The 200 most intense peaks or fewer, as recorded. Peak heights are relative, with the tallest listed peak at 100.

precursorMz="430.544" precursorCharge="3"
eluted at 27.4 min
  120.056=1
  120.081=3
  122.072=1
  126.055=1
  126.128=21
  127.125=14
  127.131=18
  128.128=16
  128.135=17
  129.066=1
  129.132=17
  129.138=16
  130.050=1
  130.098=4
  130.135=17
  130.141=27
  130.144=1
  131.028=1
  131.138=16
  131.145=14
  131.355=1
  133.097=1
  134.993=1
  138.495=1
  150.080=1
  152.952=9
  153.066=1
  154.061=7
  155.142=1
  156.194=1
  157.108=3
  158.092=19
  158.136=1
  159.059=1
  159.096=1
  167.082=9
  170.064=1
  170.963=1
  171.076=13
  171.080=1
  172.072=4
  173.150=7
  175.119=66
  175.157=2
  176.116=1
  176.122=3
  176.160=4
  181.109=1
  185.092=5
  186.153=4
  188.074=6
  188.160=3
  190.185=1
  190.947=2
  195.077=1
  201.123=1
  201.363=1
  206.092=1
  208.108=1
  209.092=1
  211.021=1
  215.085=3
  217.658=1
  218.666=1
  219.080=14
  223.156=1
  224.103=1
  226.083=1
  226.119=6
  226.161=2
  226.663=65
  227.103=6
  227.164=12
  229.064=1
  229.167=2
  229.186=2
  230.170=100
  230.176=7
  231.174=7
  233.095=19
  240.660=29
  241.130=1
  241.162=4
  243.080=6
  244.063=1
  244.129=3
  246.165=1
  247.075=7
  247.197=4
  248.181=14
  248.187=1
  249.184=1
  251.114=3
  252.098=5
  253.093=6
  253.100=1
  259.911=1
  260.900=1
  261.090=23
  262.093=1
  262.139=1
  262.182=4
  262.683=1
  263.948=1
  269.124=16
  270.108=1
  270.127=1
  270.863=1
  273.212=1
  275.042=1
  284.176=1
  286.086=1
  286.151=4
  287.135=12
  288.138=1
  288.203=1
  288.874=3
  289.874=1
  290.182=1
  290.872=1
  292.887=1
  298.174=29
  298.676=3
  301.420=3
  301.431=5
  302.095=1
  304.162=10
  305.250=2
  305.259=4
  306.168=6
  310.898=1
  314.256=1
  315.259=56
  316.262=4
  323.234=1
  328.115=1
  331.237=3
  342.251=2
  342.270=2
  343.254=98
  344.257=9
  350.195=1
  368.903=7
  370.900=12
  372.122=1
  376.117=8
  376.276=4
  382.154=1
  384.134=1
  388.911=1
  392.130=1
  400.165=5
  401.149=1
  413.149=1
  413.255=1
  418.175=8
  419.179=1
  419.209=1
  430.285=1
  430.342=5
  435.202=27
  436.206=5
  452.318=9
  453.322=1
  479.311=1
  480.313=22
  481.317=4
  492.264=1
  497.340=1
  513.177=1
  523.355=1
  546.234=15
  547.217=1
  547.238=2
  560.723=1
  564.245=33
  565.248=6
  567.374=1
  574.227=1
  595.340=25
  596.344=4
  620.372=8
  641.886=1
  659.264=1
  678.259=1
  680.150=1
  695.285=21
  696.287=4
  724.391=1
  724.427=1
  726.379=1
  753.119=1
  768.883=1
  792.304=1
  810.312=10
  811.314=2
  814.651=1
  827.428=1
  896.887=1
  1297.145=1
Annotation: 175.119 y(1) +R; 304.162 y(2) +E; 435.202 y(3) +M; 564.245 y(4) +E; 695.285 y(5) +M; 810.312 y(6) +D; 343.254 b(1) +(+229.16)-L; 480.313 b(2) +H; 240.660 b(2)++; 595.340 b(3) +D; 298.174 b(3)++; 726.379 b(4) +M; 157.108 y(1)-H2O; 158.092 y(1)-NH3; 286.151 y(2)-H2O; 287.135 y(2)-NH3; 418.175 y(3)-NH3; 546.234 y(4)-H2O; 547.217 y(4)-NH3; 678.259 y(5)-NH3; 792.304 y(6)-H2O; 419.209 b(5)-H2O++; 315.259 a(1); 452.318 a(2); 219.080 DM-CO internal; 233.095 ME-CO internal; 243.080 ME-H2O internal; 247.075 DM internal; 253.093 HD internal; 261.090 ME internal; 376.117 DME internal; 384.134 HDM internal; 392.130 MEM internal; 513.177 HDME internal; 230.170 cleaved tag; 126.128 reporter ion; 127.125 reporter ion; 127.131 reporter ion; 128.128 reporter ion; 128.135 reporter ion; 129.132 reporter ion; 129.138 reporter ion; 130.135 reporter ion; 130.141 reporter ion; 130.144 reporter ion; 131.138 reporter ion; 131.145 reporter ion; 159.096 y(1)-NH3 13C; 176.122 y(1) 13C; 231.174 cleaved tag 13C; 241.162 b(2)++ 13C; 262.093 ME internal 13C; 288.138 y(2)-NH3 13C; 298.676 b(3)++ 13C; 316.262 a(1) 13C; 344.257 b(1) 13C; 419.179 y(3)-NH3 13C; 436.206 y(3) 13C; 453.322 a(2) 13C; 481.317 b(2) 13C; 547.238 y(4)-H2O 13C; 565.248 y(4) 13C; 596.344 b(3) 13C; 696.287 y(5) 13C; 811.314 y(6) 13C
Call: (+229.16)-LHDMEMER, near certain, 99%
Modifications: a TMT 6/10/11-plex tag on the N-terminus; Monoisotopic mass: 1288.6107 Da; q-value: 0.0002; Protein: Girdin (Ccdc88a, Q5SNZ0); Taxon: Mus musculus; Precursor neutral mass: 1288.610 Da

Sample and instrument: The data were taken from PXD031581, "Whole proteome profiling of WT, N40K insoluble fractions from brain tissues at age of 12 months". In terms of species, the sample is from Mus musculus. Experimental condition: run type: fraction series; material: hippocampus; time: 12 months of age; extract: RIPA-insoluble fraction (8 M urea, 2% SDS); tmt mix: wild type and N40K transgenic; fraction: 30. The enzyme used for digestion was trypsin. MS2 spectra: HCD, acquired on Q Exactive HF.